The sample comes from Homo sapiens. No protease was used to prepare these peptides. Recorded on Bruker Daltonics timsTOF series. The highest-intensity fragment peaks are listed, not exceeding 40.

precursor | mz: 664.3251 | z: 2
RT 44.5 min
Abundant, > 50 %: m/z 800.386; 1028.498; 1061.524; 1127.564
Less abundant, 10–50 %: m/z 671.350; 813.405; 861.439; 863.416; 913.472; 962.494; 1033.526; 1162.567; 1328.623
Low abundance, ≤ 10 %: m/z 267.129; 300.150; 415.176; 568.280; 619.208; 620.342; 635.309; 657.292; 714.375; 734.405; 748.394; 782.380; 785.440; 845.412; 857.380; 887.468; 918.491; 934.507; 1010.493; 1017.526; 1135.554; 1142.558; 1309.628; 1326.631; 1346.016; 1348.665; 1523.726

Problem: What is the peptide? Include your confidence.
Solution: AEVDLERTFTF
Conf.: 99%

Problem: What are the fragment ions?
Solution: y8 1028.498, y9 1127.564, y6 800.386, b9 1061.524, y7 913.472, b10 1162.567, y5 671.350, a9 1033.526, b7 813.405, y8-18 1010.493, y2 267.129, y6-18 782.380, b4 415.176, b6 657.292, b3 300.150